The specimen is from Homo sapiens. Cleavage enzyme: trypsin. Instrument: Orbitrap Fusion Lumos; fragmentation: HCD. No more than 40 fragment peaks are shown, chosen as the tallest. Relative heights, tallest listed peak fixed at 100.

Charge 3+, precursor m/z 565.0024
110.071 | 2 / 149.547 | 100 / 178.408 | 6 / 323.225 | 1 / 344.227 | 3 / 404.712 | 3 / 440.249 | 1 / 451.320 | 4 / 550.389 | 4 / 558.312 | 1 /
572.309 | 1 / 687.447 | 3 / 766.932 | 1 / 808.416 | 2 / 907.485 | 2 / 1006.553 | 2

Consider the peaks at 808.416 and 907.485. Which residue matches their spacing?
The gap equals 99.069 and corresponds to valine (V), which has a residue mass of 99.068.

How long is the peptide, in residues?
Peptide length = 10 residues.

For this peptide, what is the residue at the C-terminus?
Lysine [K].

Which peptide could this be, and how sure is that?
[TMTpro]-PGSFDVVHVK[TMTpro]
Certainty: 0.99

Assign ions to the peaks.
110.07	H immonium
344.23	y3(2+)
451.32	y1
550.39	y2
572.31	b8(2+)
687.45	y3
808.42	b5
907.49	b6
1006.55	b7

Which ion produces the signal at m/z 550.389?
m/z 550.389 is due to y2, that is, the last 2 residues (VK), charge 1+.

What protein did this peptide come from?
Small ribosomal subunit protein eS4, X isoform (RPS4X, P62701), residues 202 to 211; the same sequence is also encoded elsewhere (other genes: 1).

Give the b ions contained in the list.
b5, b6, b7 and b8.

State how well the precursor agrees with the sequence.
The theoretical value, m/z 565.0025, yields a relative error of -0.1 ppm.